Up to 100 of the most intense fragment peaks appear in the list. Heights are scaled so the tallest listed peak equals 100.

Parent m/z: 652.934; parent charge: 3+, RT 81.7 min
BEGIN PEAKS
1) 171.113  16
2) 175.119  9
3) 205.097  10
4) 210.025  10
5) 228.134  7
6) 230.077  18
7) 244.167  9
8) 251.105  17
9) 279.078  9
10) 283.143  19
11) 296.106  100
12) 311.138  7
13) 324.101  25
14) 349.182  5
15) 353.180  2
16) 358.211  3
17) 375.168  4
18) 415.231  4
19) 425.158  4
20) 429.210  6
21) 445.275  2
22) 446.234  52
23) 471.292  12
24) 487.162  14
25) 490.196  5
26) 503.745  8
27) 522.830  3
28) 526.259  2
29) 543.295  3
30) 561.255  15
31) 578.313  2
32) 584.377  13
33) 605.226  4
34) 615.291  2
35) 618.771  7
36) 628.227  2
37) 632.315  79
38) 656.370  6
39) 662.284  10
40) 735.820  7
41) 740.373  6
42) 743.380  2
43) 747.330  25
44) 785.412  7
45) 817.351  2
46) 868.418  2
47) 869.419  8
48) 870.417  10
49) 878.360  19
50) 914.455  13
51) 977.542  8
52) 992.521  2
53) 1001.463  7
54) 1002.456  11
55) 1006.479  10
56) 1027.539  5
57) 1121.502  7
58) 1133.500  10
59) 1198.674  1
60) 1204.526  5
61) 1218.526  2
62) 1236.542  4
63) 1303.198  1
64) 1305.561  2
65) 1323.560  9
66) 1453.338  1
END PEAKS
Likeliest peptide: C[Carbamidomethyl]YYFSN[Deamidated]DKMDWPSSR
How sure: confident
Runners-up: none in contention
Formula: C86H117N21O28S2 | Share of listed intensity explained: 58% | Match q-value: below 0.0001
What each peak is:
175.12 y1
283.14 int(YF-CO)
296.11 a2
311.14 int(YF)
324.10 b2
349.18 y3
375.17 int(DKM)
429.21 y4-NH3
446.23 y4
487.16 b3
490.20 int(N[Deamidated]DKM)
503.75 y8^2+
561.26 y9^2+
615.29 y5-NH3
618.77 y10^2+
632.32 y5
662.28 y11^2+
735.82 y12^2+
817.35 y13^2+
1006.48 y8
1121.50 y9
1218.53 y10-H2O
1236.54 y10
1305.56 y11-H2O
1323.56 y11

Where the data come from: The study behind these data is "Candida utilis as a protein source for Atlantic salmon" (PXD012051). The origin of the sample is Salmo salar. Sample details: material: blood plasma. Digestion of the proteins employed trypsin. The experiment used Q Exactive as its mass spectrometer.